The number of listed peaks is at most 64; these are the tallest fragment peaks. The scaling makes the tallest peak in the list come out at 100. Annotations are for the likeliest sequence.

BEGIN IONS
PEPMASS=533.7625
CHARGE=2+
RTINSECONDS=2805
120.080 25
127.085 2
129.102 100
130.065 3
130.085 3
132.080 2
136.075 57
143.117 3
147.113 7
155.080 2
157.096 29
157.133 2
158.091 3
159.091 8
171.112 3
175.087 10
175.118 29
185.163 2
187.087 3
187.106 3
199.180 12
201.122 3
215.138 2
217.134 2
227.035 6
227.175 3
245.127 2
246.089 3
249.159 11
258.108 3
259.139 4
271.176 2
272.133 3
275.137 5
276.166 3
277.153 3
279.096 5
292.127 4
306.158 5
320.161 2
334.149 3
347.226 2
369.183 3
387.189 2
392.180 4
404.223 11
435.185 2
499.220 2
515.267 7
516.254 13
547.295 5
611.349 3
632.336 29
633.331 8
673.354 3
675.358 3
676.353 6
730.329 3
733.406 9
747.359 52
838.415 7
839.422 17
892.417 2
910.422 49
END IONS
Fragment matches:
129.10 → a1
136.08 → immonium Y
157.10 → b1
158.09 → y1-17
175.12 → y1
258.11 → int EQ
259.14 → y2-17
276.17 → y2
279.10 → int YD
320.16 → b2
404.22 → y3
435.19 → b3
632.34 → y5
730.33 → y6-17
747.36 → y6
910.42 → y7
Suggested sequence: (+43.01)-IYDVEQTR (fairly confident, 85%)
Chemical formula: C45H71N13O17 | Monoisotopic mass: 1065.5091 Da | Precursor mass error: +1.3 ppm | Bond coverage: 6 of 7 | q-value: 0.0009 | Taxon: Homo sapiens

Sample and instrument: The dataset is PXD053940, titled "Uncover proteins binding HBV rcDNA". Organism of origin: Homo sapiens. For digestion, trypsin was used. Setup: Orbitrap Exploris 480, HCD.